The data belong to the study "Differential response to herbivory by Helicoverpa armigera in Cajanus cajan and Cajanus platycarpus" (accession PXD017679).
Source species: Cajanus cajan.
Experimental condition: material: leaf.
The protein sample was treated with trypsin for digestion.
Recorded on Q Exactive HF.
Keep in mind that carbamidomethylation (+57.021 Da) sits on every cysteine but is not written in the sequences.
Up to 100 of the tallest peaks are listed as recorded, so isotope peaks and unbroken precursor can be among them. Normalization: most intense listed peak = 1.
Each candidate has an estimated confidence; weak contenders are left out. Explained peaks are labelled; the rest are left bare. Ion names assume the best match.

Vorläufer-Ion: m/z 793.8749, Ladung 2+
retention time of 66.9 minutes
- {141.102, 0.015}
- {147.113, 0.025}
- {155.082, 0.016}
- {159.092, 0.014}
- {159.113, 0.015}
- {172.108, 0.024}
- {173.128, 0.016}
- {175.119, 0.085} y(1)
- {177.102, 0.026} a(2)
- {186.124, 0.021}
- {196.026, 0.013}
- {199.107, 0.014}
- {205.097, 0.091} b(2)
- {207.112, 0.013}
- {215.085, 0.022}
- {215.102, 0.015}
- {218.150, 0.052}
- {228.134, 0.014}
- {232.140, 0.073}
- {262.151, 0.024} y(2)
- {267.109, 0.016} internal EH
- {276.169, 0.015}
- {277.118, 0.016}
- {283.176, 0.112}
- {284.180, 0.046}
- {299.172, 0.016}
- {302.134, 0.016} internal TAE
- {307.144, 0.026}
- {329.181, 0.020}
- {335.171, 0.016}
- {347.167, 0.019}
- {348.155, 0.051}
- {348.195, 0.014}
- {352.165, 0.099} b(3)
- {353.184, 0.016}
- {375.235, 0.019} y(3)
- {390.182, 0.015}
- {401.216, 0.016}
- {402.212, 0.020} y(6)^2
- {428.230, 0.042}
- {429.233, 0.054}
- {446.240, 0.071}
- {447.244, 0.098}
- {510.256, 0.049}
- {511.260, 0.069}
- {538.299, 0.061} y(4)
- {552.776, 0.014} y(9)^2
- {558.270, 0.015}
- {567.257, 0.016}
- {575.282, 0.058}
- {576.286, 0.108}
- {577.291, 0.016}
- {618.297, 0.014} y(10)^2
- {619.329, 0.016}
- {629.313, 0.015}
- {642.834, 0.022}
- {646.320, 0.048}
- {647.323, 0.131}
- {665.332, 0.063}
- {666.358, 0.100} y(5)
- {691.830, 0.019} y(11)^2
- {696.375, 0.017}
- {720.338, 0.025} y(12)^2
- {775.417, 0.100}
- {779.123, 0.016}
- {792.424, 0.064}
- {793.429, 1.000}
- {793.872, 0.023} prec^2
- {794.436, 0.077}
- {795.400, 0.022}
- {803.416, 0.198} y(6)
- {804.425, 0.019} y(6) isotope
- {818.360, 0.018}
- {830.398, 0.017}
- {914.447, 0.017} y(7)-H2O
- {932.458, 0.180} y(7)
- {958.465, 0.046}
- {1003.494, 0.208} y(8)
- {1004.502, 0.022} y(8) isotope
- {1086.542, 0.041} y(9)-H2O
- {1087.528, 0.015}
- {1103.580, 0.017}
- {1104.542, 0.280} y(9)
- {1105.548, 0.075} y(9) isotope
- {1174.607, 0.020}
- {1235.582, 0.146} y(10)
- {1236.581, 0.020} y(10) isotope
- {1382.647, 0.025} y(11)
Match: FGFMTAEHQYISR
Reliability: 0.99
Elemental formula: C72H103N19O20S; Calculated mass: 1585.7347 Da; Error: +0.3 ppm; Intensity explained: 38%; Bond coverage: 12 of 12; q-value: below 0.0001; Protein: 1,4-alpha-glucan branching enzyme (KK1_010329, A0A151TVM4); Protein's organism: Cajanus cajan